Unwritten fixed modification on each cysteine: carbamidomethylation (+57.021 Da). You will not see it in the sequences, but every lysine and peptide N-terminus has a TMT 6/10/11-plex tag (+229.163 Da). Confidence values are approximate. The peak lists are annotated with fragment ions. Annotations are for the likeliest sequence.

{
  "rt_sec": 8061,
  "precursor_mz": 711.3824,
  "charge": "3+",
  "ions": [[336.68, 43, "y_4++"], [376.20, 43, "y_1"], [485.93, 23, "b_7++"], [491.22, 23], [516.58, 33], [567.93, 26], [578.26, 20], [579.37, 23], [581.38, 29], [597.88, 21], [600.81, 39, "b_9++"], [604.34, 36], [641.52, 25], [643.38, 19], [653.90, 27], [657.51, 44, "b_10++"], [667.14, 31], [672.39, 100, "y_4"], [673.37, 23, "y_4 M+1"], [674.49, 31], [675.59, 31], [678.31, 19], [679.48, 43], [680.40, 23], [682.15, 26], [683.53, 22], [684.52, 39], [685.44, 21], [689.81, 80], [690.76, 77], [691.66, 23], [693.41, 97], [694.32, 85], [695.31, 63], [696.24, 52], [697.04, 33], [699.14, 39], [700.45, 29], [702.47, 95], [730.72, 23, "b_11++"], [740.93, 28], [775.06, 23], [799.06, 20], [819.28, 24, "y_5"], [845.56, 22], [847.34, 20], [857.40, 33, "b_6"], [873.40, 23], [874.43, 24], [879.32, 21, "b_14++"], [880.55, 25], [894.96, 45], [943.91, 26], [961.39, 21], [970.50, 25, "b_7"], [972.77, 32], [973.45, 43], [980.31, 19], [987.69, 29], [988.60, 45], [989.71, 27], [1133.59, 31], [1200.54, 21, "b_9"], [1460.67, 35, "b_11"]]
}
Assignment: LEQ[+0.9840]GQAIDDLM[+15.9949]PAQK
Estimated probability: 0.80
Close rivals: LEQGQ[+0.9840]AIDDLM[+15.9949]PAQK, 0.05; something else, 0.15
These differ only in where the modification sits.
Protein match: Creatine kinase B-type (Ckb, Q04447) | Position in protein: 367-381 | Taxon: Mus musculus

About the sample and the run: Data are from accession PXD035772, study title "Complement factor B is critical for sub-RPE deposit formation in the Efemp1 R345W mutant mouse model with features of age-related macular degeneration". The biological source of the sample is Mus musculus. The peptides come from proteins digested with trypsin. Fragmentation by CID; spectra measured on Orbitrap Fusion Lumos. Fragment masses are of low resolution, good to about 0.5 m/z.